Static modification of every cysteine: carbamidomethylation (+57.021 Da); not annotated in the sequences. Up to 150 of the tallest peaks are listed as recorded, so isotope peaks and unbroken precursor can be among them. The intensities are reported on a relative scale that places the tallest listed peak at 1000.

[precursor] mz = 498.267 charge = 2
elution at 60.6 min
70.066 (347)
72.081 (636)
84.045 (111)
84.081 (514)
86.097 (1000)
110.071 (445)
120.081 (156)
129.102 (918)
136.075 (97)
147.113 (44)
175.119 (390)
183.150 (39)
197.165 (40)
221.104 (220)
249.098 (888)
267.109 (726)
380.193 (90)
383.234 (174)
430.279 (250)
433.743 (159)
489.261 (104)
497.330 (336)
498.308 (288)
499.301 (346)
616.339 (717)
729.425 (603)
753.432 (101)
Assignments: y1 +R 175.119, y4 +ALA 430.279, y6 +AD 616.339, y7 +I 729.425, y8^2 +H 433.743, b2 +EH 267.109, b3 +I 380.193, b2-H2O 249.098, p-H2O^2 489.261, E-H2O immonium 84.045, L/I immonium 86.097, H immonium 110.071
First choice: EHIADALAR (near certain, 99%)
Modifications: none; Elemental formula: C42H70N14O14; Monoisotopic mass: 994.5196 Da; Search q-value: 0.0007; Protein match: UDP-N-acetylmuramoyl-L-alanyl-D-glutamate--2,6-diaminopimelate ligase (murE, Q88N81); Residues: 47-55; Organism: Pseudomonas putida

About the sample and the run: The material is from Pseudomonas putida KT2440. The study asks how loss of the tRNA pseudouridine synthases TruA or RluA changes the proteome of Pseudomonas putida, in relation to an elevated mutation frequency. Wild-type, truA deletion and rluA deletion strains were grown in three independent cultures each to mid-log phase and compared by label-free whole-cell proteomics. Sample details: strain: PaW85 (KT2440 isogenic); material: whole cells; genotype: truA deletion; medium: M9 glucose + casamino acids; time: mid-log phase. Digestion of the proteins employed trypsin. These spectra were measured on LTQ Orbitrap XL.